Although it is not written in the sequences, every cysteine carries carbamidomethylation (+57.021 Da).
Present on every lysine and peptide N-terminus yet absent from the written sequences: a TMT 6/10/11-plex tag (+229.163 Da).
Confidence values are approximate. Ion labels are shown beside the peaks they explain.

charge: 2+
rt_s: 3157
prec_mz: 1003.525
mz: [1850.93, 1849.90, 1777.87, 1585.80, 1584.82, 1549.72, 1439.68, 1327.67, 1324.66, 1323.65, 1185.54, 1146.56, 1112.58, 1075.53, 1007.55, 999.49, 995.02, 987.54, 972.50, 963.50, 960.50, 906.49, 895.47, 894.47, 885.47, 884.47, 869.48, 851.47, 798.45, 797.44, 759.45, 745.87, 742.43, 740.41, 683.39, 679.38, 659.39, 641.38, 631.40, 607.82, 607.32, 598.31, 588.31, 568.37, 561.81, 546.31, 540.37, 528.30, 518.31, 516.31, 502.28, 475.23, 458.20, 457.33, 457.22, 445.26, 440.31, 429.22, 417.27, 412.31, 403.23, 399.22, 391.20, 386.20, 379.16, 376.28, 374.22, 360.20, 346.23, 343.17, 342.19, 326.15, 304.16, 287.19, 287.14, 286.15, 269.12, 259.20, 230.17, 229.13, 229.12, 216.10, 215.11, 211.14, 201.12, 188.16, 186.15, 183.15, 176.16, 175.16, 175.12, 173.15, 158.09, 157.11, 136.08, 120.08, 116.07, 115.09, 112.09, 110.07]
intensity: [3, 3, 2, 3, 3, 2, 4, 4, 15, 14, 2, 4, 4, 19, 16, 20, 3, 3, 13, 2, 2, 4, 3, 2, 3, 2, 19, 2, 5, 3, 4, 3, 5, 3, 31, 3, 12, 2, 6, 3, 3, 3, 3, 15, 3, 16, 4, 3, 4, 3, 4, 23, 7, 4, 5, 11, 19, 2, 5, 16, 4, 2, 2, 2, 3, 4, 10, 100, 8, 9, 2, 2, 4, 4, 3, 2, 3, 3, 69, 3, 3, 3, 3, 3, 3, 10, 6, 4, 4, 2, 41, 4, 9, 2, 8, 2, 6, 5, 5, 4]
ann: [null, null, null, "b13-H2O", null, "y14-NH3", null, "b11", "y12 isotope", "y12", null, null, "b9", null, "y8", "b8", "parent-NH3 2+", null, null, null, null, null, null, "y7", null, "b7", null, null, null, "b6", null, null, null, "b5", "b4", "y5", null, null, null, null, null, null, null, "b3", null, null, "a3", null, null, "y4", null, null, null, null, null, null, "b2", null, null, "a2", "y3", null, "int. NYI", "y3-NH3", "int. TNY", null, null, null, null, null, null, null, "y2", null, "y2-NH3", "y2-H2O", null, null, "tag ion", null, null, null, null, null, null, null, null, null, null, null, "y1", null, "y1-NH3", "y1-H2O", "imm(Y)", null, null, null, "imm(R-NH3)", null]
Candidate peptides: {"PLQDGGSDITNYIVER": "99%"}
Modifications: only the fixed ones; Formula: C84[13C]4H141N22[15N]O30; Cleavages seen: 13 of 15; Protein: Titin (Ttn, A2ASS6); Order not fixed by the main ion series: P1-L2, T10-N11

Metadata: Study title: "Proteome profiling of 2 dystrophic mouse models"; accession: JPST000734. The sample material stems from Mus musculus. Experimental condition: strain: C57BL/6 background; material: tibialis anterior muscle; health: mixed: healthy and Duchenne muscular dystrophy models; time: 16 weeks of age; multiplexed genotypes: wild type, mdx, mdx52 (3 mice each); fraction: IEF fraction 14. Peptides were generated by digestion with trypsin. The instrument was Q Exactive, and the fragmentation method was HCD.